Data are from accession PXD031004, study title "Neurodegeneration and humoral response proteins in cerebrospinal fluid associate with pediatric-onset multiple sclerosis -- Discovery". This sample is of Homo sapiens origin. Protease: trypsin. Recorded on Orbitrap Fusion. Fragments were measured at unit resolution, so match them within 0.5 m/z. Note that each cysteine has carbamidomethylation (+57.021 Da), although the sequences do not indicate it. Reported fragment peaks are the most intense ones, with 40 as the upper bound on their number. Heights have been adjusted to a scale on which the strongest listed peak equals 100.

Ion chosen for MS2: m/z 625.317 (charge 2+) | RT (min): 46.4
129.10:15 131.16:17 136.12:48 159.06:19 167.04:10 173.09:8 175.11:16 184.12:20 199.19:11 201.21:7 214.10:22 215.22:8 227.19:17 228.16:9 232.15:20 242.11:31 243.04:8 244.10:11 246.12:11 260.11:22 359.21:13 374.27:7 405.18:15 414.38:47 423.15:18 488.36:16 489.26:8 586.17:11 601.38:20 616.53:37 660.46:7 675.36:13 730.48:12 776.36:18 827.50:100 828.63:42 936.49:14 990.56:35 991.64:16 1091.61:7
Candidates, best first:
* QMYPELQ[+0.9840]IAR (confidence 0.99)
Modifications: deamidation on Q7; Organism: Homo sapiens; Precursor neutral mass: 1248.619 Da; Order not shown by the fragments: Q1-M2
Peak labels:
mz,ion
175.11,y1
246.12,y2
359.21,y3
488.36,y4
601.38,y5
730.48,y6
827.50,y7
414.38,y7^2
990.56,y8
260.11,b2
423.15,b3
242.11,b2-18
405.18,b3-18
232.15,a2
616.53,prec-18^2
136.12,immonium Y
828.63,y7 13C
991.64,y8 13C